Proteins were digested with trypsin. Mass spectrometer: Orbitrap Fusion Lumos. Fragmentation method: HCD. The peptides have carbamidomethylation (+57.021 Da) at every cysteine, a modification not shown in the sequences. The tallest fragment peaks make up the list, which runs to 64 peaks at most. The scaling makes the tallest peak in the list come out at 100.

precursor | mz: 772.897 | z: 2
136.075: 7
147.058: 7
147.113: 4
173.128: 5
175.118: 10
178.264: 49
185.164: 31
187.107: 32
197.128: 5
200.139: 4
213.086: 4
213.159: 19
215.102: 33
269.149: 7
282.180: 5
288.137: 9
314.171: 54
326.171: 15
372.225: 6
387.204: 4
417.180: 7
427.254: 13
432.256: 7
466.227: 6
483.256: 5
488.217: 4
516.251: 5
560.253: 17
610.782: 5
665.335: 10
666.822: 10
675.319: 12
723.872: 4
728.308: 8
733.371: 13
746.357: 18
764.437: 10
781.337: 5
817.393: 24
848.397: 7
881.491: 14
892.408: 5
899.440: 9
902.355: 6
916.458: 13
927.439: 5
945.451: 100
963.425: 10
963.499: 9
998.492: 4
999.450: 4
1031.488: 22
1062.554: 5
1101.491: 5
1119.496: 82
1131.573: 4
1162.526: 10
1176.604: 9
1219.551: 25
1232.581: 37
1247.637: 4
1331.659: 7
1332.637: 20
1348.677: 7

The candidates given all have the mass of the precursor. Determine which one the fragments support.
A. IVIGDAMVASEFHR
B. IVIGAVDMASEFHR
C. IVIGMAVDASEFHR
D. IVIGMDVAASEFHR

D fits best.

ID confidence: 99%
Fragment ions: 185.164 a2, 1219.551 y11, 817.393 y7, 1031.488 y9, 1332.637 y12, 213.159 b2, 746.357 y6, 916.458 y8, 675.319 y5, 666.822 y12^2+, 175.118 y1, 1162.526 y10, 899.440 y8-NH3, 417.180 internal-IGMD, 516.251 y9^2+